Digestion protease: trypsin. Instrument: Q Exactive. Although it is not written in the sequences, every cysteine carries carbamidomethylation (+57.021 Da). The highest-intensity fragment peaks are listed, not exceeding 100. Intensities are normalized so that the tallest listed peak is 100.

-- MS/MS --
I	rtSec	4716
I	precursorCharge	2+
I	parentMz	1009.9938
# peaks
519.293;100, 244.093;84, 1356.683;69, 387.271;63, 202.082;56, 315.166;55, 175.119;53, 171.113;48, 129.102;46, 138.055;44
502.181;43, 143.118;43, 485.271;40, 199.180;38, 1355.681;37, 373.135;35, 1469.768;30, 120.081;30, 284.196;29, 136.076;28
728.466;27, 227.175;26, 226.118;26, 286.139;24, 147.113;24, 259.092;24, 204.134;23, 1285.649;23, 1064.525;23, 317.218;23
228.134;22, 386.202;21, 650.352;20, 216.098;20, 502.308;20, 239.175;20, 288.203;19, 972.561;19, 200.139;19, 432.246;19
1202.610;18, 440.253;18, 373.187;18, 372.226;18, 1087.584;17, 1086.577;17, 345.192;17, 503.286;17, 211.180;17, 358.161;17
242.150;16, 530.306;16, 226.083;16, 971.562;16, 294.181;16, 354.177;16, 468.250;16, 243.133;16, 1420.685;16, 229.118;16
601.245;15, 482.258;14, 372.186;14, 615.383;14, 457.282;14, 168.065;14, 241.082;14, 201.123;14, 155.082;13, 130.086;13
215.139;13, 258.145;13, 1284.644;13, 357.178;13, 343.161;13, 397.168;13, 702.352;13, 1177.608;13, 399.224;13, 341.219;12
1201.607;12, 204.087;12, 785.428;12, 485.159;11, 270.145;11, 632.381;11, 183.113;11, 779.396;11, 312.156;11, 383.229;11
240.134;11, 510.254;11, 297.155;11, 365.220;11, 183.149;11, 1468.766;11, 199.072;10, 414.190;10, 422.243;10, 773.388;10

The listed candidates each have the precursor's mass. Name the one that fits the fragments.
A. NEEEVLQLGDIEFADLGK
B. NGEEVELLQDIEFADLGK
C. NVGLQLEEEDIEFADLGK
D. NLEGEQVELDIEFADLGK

A; NEEEVLQLGDIEFADLGK.

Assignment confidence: high, 90%
Ions assigned: 147.113 y1, 204.134 y2, 317.218 y3, 432.246 y4, 503.286 y5, 650.352 y6, 779.396 y7, 1064.525 y10, 1177.608 y11, 244.093 b2, 373.135 b3, 502.181 b4, 601.245 b5, 129.102 y1-H2O, 130.086 y1-NH3, 485.271 y5-H2O, 226.083 b2-H2O, 216.098 a2, 286.139 LGD internal, 341.219 VLQ internal, 357.178 ADLG internal, 358.161 EEV internal, 399.224 LGDI internal, 120.081 immonium F